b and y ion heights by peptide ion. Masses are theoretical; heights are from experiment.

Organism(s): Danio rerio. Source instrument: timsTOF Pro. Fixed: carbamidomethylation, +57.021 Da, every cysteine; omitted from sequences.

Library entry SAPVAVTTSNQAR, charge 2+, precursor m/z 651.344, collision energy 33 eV
256.129 729 b3
426.235 675 b5
525.303 621 b6
575.290 891 y5
676.337 702 y6
777.385 783 y7
876.453 351 y8
947.490 999 y9

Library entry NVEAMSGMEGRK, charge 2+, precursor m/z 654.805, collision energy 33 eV
214.119 170 b2
343.161 999 b3
360.235 145 y3
414.198 242 b4
489.278 164 y4
545.239 182 b5
620.318 318 y5
632.271 73 b6
677.340 151 y6
764.372 751 y7
895.412 100 y8
966.450 151 y9
1095.492 39 y10
1194.561 76 y11

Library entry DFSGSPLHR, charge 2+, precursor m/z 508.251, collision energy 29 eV
263.103 168 b2
312.178 225 y2
350.135 180 b3
407.156 139 b4
425.262 274 y3
494.188 139 b5
522.315 999 y4
609.347 282 y5
666.368 233 y6
704.325 197 b7
753.400 561 y7
841.384 156 b8
900.469 74 y8

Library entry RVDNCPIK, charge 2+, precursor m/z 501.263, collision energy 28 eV
256.177 68 b2
357.250 347 y3
371.204 342 b3
485.247 599 b4
517.280 58 y4
631.323 284 y5
645.277 999 b5
742.330 116 b6
746.350 226 y6
845.419 247 y7
855.414 58 b7